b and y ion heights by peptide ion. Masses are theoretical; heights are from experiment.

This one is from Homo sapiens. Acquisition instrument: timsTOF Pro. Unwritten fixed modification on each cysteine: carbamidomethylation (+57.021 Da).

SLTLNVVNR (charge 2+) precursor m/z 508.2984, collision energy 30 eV
388.230 : 0.594 y3; 415.255 : 0.755 b4; 487.299 : 1.000 y4;
601.342 : 0.357 y5; 714.426 : 0.993 y6; 815.473 : 0.839 y7

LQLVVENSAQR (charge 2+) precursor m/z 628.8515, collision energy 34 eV
242.150 : 0.859 b2; 355.234 : 1.000 b3; 374.215 : 0.698 y3;
461.247 : 0.275 y4; 575.290 : 0.242 y5; 704.332 : 0.645 y6;
803.401 : 0.859 y7; 902.469 : 0.926 y8; 1015.553 : 0.570 y9;
1143.612 : 0.591 y10

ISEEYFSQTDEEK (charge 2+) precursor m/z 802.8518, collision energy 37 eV
621.273 : 0.970 y5; 749.331 : 0.724 y6; 836.363 : 0.776 y7;
983.432 : 0.418 y8; 984.431 : 0.522 b8; 1146.495 : 0.328 y9;
1404.580 : 1.000 y11; 1491.612 : 0.067 y12

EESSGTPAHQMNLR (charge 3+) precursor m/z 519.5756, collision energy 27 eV
288.203 : 0.341 y2; 399.706 : 0.706 y6^2; 402.246 : 0.550 y3;
435.224 : 0.360 y7^2; 483.751 : 0.446 y8^2; 533.286 : 0.474 y4;
534.274 : 0.531 y9^2; 562.785 : 0.602 y10^2; 606.301 : 0.407 y11^2;
649.817 : 1.000 y12^2; 661.345 : 0.645 y5; 798.404 : 0.488 y6;
869.441 : 0.308 y7; 966.494 : 0.441 y8

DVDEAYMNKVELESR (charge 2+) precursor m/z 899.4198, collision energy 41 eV
215.103 : 0.538 b2; 262.151 : 0.160 y2; 330.130 : 0.219 b3;
391.194 : 0.212 y3; 459.172 : 0.453 b4; 504.278 : 0.388 y4;
530.209 : 0.857 b5; 633.320 : 1.000 y5; 693.273 : 0.423 b6;
732.389 : 0.918 y6; 824.313 : 0.232 b7; 860.484 : 0.504 y7;
938.356 : 0.212 b8; 974.527 : 0.516 y8; 1066.451 : 0.019 b9;
1105.567 : 0.959 y9; 1165.519 : 0.250 b10; 1268.630 : 0.520 y10;
1294.562 : 0.065 b11; 1339.667 : 0.169 y11; 1407.646 : 0.121 b12;
1468.710 : 0.082 y12; 1536.689 : 0.111 b13; 1583.737 : 0.150 y13

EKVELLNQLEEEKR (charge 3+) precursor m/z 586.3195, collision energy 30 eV
303.214 : 1.000 y2; 466.246 : 0.792 y7^2; 477.766 : 0.536 b8^2;
523.267 : 0.936 y8^2; 561.299 : 0.648 y4; 598.830 : 0.752 b10^2;
599.340 : 0.560 b5; 636.351 : 0.880 y10^2; 690.342 : 0.808 y5;
700.873 : 0.816 y11^2; 750.407 : 0.888 y12^2; 803.426 : 0.904 y6;
931.484 : 0.512 y7; 954.525 : 0.560 b8; 1045.527 : 0.480 y8;
1158.611 : 0.520 y9

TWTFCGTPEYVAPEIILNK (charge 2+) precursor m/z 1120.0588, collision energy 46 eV
696.281 : 0.646 b5; 753.302 : 0.478 b6; 826.503 : 1.000 y7;
897.540 : 0.522 y8; 996.609 : 0.912 y9; 1243.509 : 0.549 b10;
1413.614 : 0.770 b12

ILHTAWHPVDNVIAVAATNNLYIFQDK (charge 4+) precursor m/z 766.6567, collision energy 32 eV
262.140 : 0.396 y2; 390.198 : 0.336 y3; 465.282 : 0.236 b4;
478.759 : 0.514 b8^2; 520.774 : 0.655 y8^2; 528.293 : 0.377 b9^2;
537.267 : 0.286 y4; 585.806 : 0.241 b10^2; 642.828 : 0.541 b11^2;
650.351 : 0.345 y5; 692.362 : 0.459 b12^2; 748.904 : 0.446 b13^2;
784.409 : 0.314 y14^2; 784.423 : 0.464 b14^2; 813.414 : 1.000 y6;
833.957 : 0.573 b15^2; 859.457 : 0.164 b7; 869.475 : 0.436 b16^2;
904.994 : 0.586 b17^2; 926.498 : 0.336 y7; 955.518 : 0.241 b18^2;
1154.584 : 0.191 y9; 1255.632 : 0.218 y10; 1284.648 : 0.286 b11

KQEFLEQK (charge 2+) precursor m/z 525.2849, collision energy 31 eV
257.161 : 0.404 b2; 275.171 : 0.427 y2; 386.203 : 1.000 b3;
404.214 : 0.422 y3; 517.298 : 0.381 y4; 533.272 : 0.156 b4;
646.356 : 0.381 b5; 664.366 : 0.542 y5; 775.398 : 0.408 b6;
793.409 : 0.486 y6; 903.457 : 0.417 b7; 921.468 : 0.895 y7

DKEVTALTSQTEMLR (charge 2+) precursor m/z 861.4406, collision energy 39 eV
288.203 : 1.000 y2; 373.172 : 0.541 b3; 472.240 : 0.467 b4;
945.489 : 0.541 b9; 965.472 : 0.459 y8; 1078.556 : 0.467 y9;
1149.593 : 0.333 y10; 1250.641 : 0.570 y11

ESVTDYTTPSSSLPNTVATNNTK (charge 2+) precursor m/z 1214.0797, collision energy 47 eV
476.246 : 0.758 y4; 532.225 : 0.758 b5; 577.294 : 0.939 y5;
648.331 : 1.000 y6; 695.288 : 0.586 b6; 747.400 : 0.950 y7;
796.336 : 0.858 b7; 848.447 : 0.950 y8; 897.384 : 0.858 b8;
962.490 : 0.212 y9; 1059.543 : 0.838 y10; 1368.617 : 0.434 b13;
1530.776 : 0.091 y15